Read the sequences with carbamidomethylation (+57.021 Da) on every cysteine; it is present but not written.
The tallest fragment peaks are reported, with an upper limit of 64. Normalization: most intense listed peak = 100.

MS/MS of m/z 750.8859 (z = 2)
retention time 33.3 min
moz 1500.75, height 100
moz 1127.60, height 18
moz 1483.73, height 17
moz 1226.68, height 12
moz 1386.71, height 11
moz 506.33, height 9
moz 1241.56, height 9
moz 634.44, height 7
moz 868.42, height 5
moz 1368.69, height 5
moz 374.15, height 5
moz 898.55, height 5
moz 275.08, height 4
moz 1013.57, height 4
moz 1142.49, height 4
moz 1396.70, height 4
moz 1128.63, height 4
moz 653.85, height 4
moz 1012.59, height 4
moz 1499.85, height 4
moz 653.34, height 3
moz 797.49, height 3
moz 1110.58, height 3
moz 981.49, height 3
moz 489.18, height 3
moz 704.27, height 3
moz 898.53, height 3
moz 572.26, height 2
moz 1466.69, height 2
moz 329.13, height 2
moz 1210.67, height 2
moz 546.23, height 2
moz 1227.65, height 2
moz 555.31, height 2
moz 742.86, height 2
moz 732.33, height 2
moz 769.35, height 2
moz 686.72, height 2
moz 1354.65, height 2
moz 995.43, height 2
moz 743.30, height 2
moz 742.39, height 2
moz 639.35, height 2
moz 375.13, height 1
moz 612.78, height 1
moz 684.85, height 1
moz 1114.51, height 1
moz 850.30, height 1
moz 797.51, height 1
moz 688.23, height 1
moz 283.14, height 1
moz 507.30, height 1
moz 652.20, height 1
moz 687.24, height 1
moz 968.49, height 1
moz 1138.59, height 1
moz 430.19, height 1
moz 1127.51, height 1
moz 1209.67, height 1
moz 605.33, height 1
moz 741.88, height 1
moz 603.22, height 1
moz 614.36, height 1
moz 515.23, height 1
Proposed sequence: NCVDNTYKFVLK (99%)
Elemental formula: C67H105N17O20S
Precursor error: +8.7 ppm
Matched intensity: 70%
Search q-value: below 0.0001
Neutral mass: 1499.757 Da
Residues the ladder does not order: none
Peak labels: 506.33 = y4; 634.44 = y5; 797.49 = y6; 898.53 = y7; 1012.59 = y8; 1127.60 = y9; 1226.68 = y10; 1386.71 = y11; 275.08 = b2; 374.15 = b3; 489.18 = b4; 603.22 = b5; 704.27 = b6; 995.43 = b8; 1142.49 = b9; 1241.56 = b10; 1354.65 = b11; 1110.58 = y9-NH3; 555.31 = y9-H2O²⁺; 1209.67 = y10-NH3; 605.33 = y10-NH3²⁺; 1368.69 = y11-H2O; 684.85 = y11-H2O²⁺; 687.24 = b6-NH3; 850.30 = b7-NH3; 612.78 = b10-NH3²⁺; 741.88 = precursor-H2O²⁺; 1500.75 = precursor; 742.39 = precursor-H2O²⁺ 13C

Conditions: Sample source (organism): Chryseobacterium nematophagum. Sample conditions: material: culture supernatant (secreted proteins); genotype: wild type; time: overnight culture; extract: TCA precipitation. The digestion used trypsin. Spectrometer: timsTOF HT.